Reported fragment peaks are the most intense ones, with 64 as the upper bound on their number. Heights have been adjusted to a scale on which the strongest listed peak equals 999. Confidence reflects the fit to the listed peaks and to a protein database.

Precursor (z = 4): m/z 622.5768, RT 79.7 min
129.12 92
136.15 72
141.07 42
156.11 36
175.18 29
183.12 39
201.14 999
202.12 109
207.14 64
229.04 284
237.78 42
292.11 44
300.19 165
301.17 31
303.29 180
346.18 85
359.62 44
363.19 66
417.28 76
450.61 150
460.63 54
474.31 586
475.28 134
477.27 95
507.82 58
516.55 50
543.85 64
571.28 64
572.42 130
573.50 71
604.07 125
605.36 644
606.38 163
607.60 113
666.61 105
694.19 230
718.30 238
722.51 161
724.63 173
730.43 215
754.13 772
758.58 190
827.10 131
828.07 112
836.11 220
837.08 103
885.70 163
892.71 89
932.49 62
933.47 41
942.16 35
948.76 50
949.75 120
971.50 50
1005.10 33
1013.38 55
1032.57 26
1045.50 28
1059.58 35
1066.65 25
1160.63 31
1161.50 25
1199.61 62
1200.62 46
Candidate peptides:
1. DIAYQLMHNIKDIDVIMGGGRK, 0.99
PTMs: none; Elemental formula: C108H179N31O32S2; Monoisotopic mass: 2486.2774 Da; Precursor error: +0.3 ppm; Explained intensity: 68%; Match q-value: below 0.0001; Stretches of unproven order: D1-I2, Y4-L6, M7-H8, G19-K22
Peak annotations:
  417.28 y4
  474.31 y5
  237.78 y5^2
  605.36 y6
  718.30 y7
  932.49 y9
  1045.50 y10
  1160.63 y11
  758.58 y14^2
  892.71 y16^2
  730.43 y19^3
  754.13 y20^3
  229.04 b2
  300.19 b3
  543.85 b9^2
  1199.61 b10
  836.11 b14^2
  885.70 b15^2
  942.16 b16^2
  129.12 y1-H2O
  201.14 a2
  303.29 y2 or y6^2
  827.10 y15^2 or b14-H2O^2
  136.15 immonium Y
  475.28 y5 isotope
  606.38 y6 isotope
  933.47 y9 isotope
  1161.50 y11 isotope
  1200.62 b10 isotope

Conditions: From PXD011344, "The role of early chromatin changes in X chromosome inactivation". The sample was taken from Mus musculus. Experimental condition: strain: TX1072 female embryonic stem cell line or derived clone; material: embryonic stem cell nuclear extract; extract: anti-FLAG immunoprecipitation, on-bead digest. Protein digestion was performed with trypsin. Instrument = Orbitrap Fusion; fragmentation = HCD. Low-resolution MS/MS; allow 0.5 m/z on fragment masses.